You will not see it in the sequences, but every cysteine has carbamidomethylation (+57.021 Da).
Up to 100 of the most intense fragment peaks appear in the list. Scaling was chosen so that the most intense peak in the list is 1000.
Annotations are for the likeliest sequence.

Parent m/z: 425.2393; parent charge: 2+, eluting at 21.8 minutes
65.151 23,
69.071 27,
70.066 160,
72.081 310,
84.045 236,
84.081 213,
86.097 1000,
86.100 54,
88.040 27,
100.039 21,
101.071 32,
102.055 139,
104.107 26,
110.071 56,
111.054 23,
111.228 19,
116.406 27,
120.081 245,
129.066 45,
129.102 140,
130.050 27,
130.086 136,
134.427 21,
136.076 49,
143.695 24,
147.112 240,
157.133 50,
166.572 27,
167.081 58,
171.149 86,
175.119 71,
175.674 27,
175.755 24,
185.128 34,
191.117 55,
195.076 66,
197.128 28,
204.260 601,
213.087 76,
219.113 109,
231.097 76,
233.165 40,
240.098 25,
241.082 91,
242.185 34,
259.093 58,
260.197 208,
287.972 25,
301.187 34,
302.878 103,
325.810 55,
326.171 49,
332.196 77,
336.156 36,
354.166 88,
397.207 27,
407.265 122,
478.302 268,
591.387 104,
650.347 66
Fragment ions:
- y1, 147.112
- y2, 260.197
- y3, 407.265
- y4, 478.302
- y5, 591.387
- b2, 259.093
- y1-H2O, 129.102
- y1-NH3, 130.086
- y2-H2O, 242.185
- b2-H2O, 241.082
- b3-H2O, 354.166
- a1, 102.055
- a2, 231.097
- internal LA-CO, 157.133
- internal LA, 185.128
- internal AF-CO, 191.117
- internal AF, 219.113
- internal LAF, 332.196
- imm(E-H2O), 84.045
- imm(K-NH3), 84.081
- imm(L/I), 86.097
- imm(F), 120.081
First choice: EELAFLK
Confidence: tentative
Close rivals: EEIAFLK, tentative
The I/L forms fit the peaks equally well.
Observed mass: 848.464 Da

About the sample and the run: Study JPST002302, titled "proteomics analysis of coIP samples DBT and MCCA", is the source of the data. Organism of origin: Mus musculus. Conditions of this sample: treatment: IgG control pull-down. The enzyme used for digestion was trypsin. Instrument: Q Exactive, HCD.